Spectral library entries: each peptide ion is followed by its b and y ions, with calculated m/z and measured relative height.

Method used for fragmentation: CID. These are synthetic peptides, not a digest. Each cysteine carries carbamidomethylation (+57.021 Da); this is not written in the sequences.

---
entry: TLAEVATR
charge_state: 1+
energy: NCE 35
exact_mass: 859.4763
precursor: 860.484
mzs: [286.176, 347.204, 415.219, 446.272, 514.287, 575.315, 585.324, 646.352, 686.372, 759.436]
intensities: [6, 4, 18, 100, 12, 6, 12, 12, 5, 7]
label: ["b3", "y3", "b4", "y4", "b5", "y5", "b6", "y6", "b7", "y7"]

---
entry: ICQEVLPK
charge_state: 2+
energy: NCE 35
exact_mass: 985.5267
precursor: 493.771
mzs: [147.113, 244.166, 274.122, 357.250, 402.181, 437.229, 456.318, 531.223, 585.361, 630.292, 713.419, 743.376, 840.428, 873.450]
intensities: [2, 29, 32, 22, 5, 50, 8, 5, 15, 17, 100, 27, 5, 17]
label: ["y1", "y2", "b2", "y3", "b3", "y7^2", "y4", "b4", "y5", "b5", "y6", "b6", "b7", "y7"]

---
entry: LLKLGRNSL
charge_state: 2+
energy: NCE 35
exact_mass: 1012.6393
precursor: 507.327
mzs: [219.134, 227.175, 245.143, 355.270, 394.243, 398.264, 441.780, 450.785, 468.354, 489.278, 525.376, 546.299, 659.383, 681.477, 787.478, 795.520, 882.552, 900.562]
intensities: [2, 10, 2, 5, 100, 4, 31, 48, 23, 36, 2, 35, 53, 2, 32, 2, 2, 2]
label: ["y2", "b2", "y4^2", "b3", "y7^2", "b7^2", "b8^2", "y8^2", "b4", "y4", "b5", "y5", "y6", "b6", "y7", "b7", "b8", "y8"]

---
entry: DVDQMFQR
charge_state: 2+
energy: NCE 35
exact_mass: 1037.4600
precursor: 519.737
mzs: [175.119, 215.103, 303.178, 330.130, 355.176, 412.690, 450.246, 458.188, 462.224, 581.286, 589.229, 709.345, 736.297, 824.372, 864.356]
intensities: [13, 28, 19, 12, 1, 27, 46, 13, 3, 35, 28, 23, 16, 100, 21]
label: ["y1", "b2", "y2", "b3", "y5^2", "y6^2", "y3", "b4", "y7^2", "y4", "b5", "y5", "b6", "y6", "b7"]

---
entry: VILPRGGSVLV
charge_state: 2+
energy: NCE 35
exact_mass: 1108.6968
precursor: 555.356
mzs: [213.160, 231.170, 290.202, 326.244, 390.740, 417.271, 440.274, 449.279, 474.292, 496.816, 505.821, 531.314, 579.398, 636.419, 687.415, 693.441, 780.473, 784.468, 879.541, 897.552, 992.625, 1010.636]
intensities: [28, 9, 2, 22, 9, 2, 39, 48, 1, 90, 10, 9, 4, 3, 4, 4, 9, 100, 56, 68, 12, 3]
label: ["b2", "y2", "b5^2", "b3", "b8^2", "y4", "b9^2", "y9^2", "y5", "b10^2", "y10^2", "y6", "b5", "b6", "y7", "b7", "b8", "y8", "b9", "y9", "b10", "y10"]

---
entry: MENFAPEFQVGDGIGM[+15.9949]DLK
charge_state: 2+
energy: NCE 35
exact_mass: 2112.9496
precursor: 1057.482
mzs: [375.133, 461.221, 522.202, 574.784, 579.281, 593.239, 648.319, 692.365, 712.840, 749.386, 761.366, 796.885, 819.334, 864.413, 870.419, 921.435, 927.441, 966.403, 991.962, 1020.503, 1094.461, 1148.562, 1193.530, 1250.551, 1295.630, 1365.578, 1422.599, 1424.673, 1521.725, 1535.683, 1592.705, 1739.831, 1854.767, 1967.851]
intensities: [3, 2, 4, 2, 8, 18, 1, 4, 1, 14, 12, 4, 5, 4, 4, 33, 8, 6, 4, 17, 4, 11, 11, 3, 12, 7, 3, 3, 100, 9, 11, 3, 4, 3]
label: ["b3", "y9^2", "b4", "y11^2", "y5", "b5", "y12^2", "y6", "y13^2", "y7", "y14^2", "y15^2", "b7", "y8", "y16^2", "y9", "y17^2", "b8", "y18^2", "y10", "b9", "y11", "b10", "b11", "y12", "b12", "b13", "y13", "y14", "b14", "b15", "y16", "b17", "b18"]

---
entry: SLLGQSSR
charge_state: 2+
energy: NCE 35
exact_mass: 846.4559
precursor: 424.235
mzs: [175.119, 201.123, 262.151, 314.207, 324.177, 349.183, 371.229, 380.719, 477.242, 499.287, 534.263, 586.320, 647.347]
intensities: [4, 40, 4, 21, 42, 11, 4, 1, 7, 5, 55, 2, 100]
label: ["y1", "b2", "y2", "b3", "y6^2", "y3", "b4", "y7^2", "y4", "b5", "y5", "b6", "y6"]

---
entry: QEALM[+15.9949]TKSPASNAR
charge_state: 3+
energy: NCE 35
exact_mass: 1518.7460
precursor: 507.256
mzs: [308.164, 351.680, 360.199, 415.728, 447.231, 466.251, 501.750, 518.268, 539.769, 596.311, 615.321, 631.830, 673.324, 702.353]
intensities: [11, 5, 1, 4, 5, 7, 100, 3, 5, 2, 8, 7, 2, 4]
label: ["y6^2", "y7^2", "y3", "y8^2", "y4", "y9^2", "b9^2", "y5", "y10^2", "y11^2", "y6", "y12^2", "b13^2", "y7"]

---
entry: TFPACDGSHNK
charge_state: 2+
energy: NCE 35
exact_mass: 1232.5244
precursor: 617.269
mzs: [249.123, 444.685, 493.211, 542.268, 566.746, 817.326, 888.363, 973.383, 985.416]
intensities: [2, 2, 100, 3, 2, 3, 2, 1, 19]
label: ["b2", "y8^2", "y9^2", "y5", "y10^2", "y7", "y8", "b9", "y9"]

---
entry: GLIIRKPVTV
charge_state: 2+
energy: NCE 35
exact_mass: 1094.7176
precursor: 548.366
mzs: [171.113, 219.134, 284.197, 350.229, 389.769, 397.281, 406.771, 415.255, 439.303, 463.313, 489.827, 519.855, 543.350, 553.382, 681.477, 699.451, 778.530, 812.535, 877.598, 925.619]
intensities: [11, 36, 44, 1, 5, 19, 33, 40, 19, 92, 37, 5, 4, 14, 100, 38, 3, 58, 62, 19]
label: ["b2", "y2", "b3", "y6^2", "b7^2", "b4", "y7^2", "y4", "b8^2", "y8^2", "b9^2", "y9^2", "y5", "b5", "b6", "y6", "b7", "y7", "b8", "y8"]

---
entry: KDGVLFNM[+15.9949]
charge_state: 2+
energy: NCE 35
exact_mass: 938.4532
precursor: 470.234
mzs: [166.053, 244.129, 280.096, 301.151, 387.711, 400.219, 427.165, 513.303, 540.249, 639.317, 660.372, 696.339, 774.414, 811.365]
intensities: [19, 17, 74, 1, 4, 77, 100, 92, 73, 4, 95, 5, 36, 1]
label: ["y1", "b2", "y2", "b3", "b7^2", "b4", "y3", "b5", "y4", "y5", "b6", "y6", "b7", "y7"]

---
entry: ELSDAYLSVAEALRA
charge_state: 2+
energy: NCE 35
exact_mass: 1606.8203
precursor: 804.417
mzs: [246.156, 359.240, 408.732, 430.277, 445.193, 516.230, 559.320, 630.357, 639.838, 679.293, 683.354, 729.425, 739.896, 759.894, 792.377, 816.457, 879.409, 929.541, 978.478, 1049.515, 1092.605, 1163.642, 1178.558, 1249.595, 1278.669, 1362.679, 1365.701]
intensities: [12, 8, 2, 17, 3, 6, 30, 47, 5, 17, 2, 21, 1, 100, 15, 55, 7, 35, 9, 10, 23, 5, 7, 7, 3, 15, 6]
label: ["y2", "y3", "y8^2", "y4", "b4", "b5", "y5", "y6", "y12^2", "b6", "y13^2", "y7", "y14^2", "b14^2", "b7", "y8", "b8", "y9", "b9", "b10", "y10", "y11", "b11", "b12", "y12", "b13", "y13"]

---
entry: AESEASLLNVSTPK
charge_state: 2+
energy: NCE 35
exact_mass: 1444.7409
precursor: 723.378
mzs: [244.166, 288.119, 345.213, 379.724, 417.162, 432.245, 488.199, 531.314, 575.231, 579.822, 623.338, 645.357, 688.315, 758.441, 801.399, 871.525, 915.442, 958.557, 1014.510, 1029.594, 1101.542, 1158.636, 1202.590, 1245.668]
intensities: [23, 4, 82, 2, 3, 20, 9, 14, 5, 1, 11, 55, 20, 50, 21, 17, 7, 38, 25, 17, 100, 5, 29, 10]
label: ["y2", "b3", "y3", "y7^2", "b4", "y4", "b5", "y5", "b6", "y11^2", "y12^2", "y6", "b7", "y7", "b8", "y8", "b9", "y9", "b10", "y10", "b11", "y11", "b12", "y12"]